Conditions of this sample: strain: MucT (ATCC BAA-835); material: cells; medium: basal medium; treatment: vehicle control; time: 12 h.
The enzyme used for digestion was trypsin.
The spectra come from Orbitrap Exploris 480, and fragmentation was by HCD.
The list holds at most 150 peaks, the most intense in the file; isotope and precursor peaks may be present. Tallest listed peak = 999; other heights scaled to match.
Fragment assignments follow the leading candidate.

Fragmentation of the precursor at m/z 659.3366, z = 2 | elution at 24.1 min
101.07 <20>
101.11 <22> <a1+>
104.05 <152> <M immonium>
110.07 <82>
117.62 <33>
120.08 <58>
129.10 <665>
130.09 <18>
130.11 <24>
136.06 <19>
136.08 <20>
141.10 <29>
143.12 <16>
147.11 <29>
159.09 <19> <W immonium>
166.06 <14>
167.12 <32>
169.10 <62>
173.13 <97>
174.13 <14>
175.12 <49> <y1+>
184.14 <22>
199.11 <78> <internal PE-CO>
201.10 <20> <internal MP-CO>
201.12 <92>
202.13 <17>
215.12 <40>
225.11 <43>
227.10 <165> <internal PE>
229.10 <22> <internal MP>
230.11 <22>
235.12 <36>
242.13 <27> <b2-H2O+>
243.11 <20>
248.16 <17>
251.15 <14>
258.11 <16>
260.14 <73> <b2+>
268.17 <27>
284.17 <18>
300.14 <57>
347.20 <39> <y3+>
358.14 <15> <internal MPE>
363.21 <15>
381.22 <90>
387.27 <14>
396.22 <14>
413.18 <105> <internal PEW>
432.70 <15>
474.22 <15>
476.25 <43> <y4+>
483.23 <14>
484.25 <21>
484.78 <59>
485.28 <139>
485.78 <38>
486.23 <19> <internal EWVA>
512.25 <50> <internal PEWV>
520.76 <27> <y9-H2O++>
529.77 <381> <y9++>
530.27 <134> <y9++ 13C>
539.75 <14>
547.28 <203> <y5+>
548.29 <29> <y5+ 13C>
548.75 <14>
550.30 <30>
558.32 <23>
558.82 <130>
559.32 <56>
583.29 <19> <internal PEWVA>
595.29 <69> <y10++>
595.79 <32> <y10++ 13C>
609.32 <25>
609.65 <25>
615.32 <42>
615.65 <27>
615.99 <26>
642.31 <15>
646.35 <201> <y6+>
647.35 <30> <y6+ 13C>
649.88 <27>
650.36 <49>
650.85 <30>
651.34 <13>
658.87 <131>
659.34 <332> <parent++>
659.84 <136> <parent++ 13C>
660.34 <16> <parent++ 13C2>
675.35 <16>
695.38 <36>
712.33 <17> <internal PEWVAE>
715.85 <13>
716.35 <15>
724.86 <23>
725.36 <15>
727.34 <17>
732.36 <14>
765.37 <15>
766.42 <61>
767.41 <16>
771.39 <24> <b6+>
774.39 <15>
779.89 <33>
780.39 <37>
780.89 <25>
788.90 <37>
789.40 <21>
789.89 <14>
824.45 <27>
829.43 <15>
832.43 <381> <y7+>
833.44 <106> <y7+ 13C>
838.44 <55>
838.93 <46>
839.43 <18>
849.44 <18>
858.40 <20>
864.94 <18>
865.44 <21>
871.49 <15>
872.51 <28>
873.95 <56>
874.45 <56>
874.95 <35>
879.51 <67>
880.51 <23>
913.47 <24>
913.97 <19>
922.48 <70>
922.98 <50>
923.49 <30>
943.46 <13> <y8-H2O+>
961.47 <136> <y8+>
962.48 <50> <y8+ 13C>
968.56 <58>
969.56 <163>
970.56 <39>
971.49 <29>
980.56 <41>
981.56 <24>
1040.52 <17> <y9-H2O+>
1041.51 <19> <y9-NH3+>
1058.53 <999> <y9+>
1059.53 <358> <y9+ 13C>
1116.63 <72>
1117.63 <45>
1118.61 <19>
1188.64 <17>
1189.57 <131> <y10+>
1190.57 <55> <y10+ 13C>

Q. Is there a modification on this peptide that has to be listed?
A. No, none.

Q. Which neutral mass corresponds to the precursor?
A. Computed: 1316.659 Da. Method: (m/z − 1.00728) × 2.

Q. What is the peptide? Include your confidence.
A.
1. KMPEWVAETAR | very high

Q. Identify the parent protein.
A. Redoxin domain protein (Amuc_0260, B2UMF4), residues 533 to 543.